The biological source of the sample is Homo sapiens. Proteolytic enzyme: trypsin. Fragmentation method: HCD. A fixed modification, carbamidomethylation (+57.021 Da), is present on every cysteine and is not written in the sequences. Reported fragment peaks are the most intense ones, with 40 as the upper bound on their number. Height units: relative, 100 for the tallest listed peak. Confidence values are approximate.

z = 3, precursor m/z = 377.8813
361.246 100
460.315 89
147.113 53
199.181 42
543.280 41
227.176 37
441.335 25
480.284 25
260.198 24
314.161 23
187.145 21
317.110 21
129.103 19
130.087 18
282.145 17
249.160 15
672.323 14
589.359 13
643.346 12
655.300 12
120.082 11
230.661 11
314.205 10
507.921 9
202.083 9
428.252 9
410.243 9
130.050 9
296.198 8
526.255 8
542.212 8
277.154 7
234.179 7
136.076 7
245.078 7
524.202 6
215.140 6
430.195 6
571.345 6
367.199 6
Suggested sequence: LLSNDEVTIK
Assignment confidence: almost certain
Molecular formula: C49H86N12O18
Precursor error: +3.3 ppm
Explained intensity: 76%
Bond coverage: 8 of 9
Peaks accounted for:
mz,ion
147.113,y1
260.198,y2
361.246,y3
460.315,y4
230.661,y4^2+
589.359,y5
227.176,b2
314.205,b3
428.252,b4
543.280,b5
672.323,b6
129.103,y1-H2O
130.087,y1-NH3
571.345,y5-H2O
296.198,b3-H2O
410.243,b4-H2O
526.255,b5-NH3
655.300,b6-NH3
199.181,a2
187.145,int(TI-CO)
202.083,int(SN)
215.140,int(TI)
245.078,int(DE)
317.110,int(SND)
430.195,int(LSND)